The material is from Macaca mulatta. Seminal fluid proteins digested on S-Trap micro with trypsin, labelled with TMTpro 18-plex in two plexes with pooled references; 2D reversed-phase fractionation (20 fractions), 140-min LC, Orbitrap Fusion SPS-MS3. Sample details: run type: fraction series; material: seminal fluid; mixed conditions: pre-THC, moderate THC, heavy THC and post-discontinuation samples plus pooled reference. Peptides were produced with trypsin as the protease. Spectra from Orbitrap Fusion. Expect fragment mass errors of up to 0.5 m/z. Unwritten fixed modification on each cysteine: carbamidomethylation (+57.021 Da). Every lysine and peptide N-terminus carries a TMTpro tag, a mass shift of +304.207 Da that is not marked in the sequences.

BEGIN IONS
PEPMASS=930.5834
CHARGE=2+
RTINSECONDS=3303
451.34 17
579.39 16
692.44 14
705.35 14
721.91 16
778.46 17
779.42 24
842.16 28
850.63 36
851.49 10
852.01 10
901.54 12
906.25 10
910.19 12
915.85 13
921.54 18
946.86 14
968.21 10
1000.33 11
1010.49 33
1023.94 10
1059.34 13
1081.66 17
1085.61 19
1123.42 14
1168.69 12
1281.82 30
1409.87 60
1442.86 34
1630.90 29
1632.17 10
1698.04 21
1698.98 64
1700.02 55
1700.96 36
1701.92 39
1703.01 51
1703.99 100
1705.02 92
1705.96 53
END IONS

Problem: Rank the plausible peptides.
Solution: LKCASLQK - firm, 99%

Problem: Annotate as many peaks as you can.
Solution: 451.34 = y1, 579.39 = y2, 692.44 = y3, 705.35 = b7²⁺, 721.91 = y7²⁺, 779.42 = y4, 850.63 = b2 or y5, 921.54 = prec-H2O²⁺, 1010.49 = y6, 1081.66 = b4, 1168.69 = b5, 1281.82 = b6, 1409.87 = b7, 1442.86 = y7

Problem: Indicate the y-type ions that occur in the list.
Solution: y1, y2, y3, y4, y6 and y7.

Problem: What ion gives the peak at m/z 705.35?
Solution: The ion observed at m/z 705.35 is b7²⁺. It represents the first 7 residues (LKCASLQ), charge 2+.

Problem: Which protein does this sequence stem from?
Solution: Albumin (ALB, Q28522), residues 214 to 221; number of other genes with the same peptide: 2.

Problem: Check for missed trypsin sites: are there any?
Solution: Missed cleavages: 1; C-terminal to K2.